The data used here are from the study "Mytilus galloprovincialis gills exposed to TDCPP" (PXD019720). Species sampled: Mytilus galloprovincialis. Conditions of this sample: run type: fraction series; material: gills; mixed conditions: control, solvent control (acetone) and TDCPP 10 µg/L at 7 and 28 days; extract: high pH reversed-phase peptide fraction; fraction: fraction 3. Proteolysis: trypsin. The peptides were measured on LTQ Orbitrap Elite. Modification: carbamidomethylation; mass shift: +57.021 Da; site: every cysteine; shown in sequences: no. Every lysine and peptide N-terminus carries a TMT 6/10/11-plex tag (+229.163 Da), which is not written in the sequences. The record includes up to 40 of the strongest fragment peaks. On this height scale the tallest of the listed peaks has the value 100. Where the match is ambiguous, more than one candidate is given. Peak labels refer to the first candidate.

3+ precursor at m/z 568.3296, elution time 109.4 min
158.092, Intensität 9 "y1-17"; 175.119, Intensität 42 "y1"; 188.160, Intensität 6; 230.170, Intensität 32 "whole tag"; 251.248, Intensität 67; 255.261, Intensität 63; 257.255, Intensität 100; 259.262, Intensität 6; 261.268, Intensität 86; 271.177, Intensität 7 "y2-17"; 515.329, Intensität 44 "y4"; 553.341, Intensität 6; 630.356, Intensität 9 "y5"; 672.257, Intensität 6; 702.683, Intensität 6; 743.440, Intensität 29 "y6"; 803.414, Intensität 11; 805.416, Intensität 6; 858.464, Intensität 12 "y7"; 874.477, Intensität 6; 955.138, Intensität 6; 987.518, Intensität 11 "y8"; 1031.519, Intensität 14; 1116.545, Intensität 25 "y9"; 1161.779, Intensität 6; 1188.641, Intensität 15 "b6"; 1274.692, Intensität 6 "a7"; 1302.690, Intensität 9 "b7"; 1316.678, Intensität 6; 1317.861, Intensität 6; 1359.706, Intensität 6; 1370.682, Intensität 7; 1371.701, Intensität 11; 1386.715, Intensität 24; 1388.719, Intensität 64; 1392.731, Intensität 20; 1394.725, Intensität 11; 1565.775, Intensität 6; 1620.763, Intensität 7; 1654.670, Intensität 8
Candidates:
1) KEEDIDNILR, 99%
PTMs: only the fixed ones
Chemical formula: C68[13C]8H129N17[15N]2O24
Precursor error: +0.2 ppm
Share of listed intensity explained: 30%
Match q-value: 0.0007
Observed mass: 1701.967 Da
Order taken from the database: none